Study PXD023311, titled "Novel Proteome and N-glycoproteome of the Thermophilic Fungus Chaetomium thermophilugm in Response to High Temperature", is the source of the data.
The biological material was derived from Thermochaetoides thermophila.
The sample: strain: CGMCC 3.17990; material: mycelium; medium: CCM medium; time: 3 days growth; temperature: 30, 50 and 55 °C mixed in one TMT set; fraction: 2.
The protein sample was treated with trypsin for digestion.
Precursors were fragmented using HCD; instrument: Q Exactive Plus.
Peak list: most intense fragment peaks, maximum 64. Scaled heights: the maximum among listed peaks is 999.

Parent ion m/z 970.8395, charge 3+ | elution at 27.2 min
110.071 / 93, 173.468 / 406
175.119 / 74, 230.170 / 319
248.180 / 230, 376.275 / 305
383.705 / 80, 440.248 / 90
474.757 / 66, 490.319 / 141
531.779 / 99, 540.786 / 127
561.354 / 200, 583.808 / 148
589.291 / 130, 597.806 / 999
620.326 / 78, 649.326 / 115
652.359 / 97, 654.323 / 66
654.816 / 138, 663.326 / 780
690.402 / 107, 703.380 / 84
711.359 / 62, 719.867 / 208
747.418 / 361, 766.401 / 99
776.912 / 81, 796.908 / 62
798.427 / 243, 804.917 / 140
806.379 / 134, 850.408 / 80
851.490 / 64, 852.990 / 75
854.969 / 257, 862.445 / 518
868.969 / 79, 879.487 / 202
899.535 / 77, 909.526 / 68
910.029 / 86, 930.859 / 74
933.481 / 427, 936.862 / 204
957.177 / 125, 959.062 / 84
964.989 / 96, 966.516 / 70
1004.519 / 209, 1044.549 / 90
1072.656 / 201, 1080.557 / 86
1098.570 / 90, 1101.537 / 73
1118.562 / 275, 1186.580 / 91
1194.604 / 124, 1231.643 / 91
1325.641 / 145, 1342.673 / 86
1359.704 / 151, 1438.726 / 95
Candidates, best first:
#1 (+229.16)-GHLDNISNNMLIGAINAAN(+0.98)GEANK(+229.16) (prob. 99%)
PTMs: a TMT 6/10/11-plex tag on the N-terminus, deamidation on N19 and a TMT 6/10/11-plex tag on K24 | Theoretical neutral mass: 2909.5071 Da | Precursor mass error: -3.6 ppm | Share of listed intensity explained: 68% | Backbone bonds with an ion: 20 of 23 | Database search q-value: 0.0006 | Organism: Chaetomium thermophilum | Precursor neutral mass: 2909.497 Da | Order not fixed by the main ion series: G1-D4
Peak labels:
imm. H 110.071
tag ion 230.170
y1 376.275
b5²⁺ 383.705
b6²⁺ 440.248
b7-H2O²⁺ 474.757
y2 490.319
b8-H2O²⁺ 531.779
b8²⁺ 540.786
y3 561.354
b9-NH3²⁺ 589.291
b9²⁺ 597.806
b4 652.359
b10-H2O²⁺ 654.323
b10-NH3²⁺ 654.816
b10²⁺ 663.326
y4 690.402
b11-NH3²⁺ 711.359
b11²⁺ 719.867
y5 747.418
b5 766.401
b13²⁺ 804.917
a6 851.490
y6 862.445
b6 879.487
y7 933.481
b7 966.516
y8 1004.519
b8 1080.557
y9-NH3 1101.537
y9 1118.562
b9 1194.604
y10 1231.643
b10 1325.641
y12-NH3 1342.673
y12 1359.704
b11 1438.726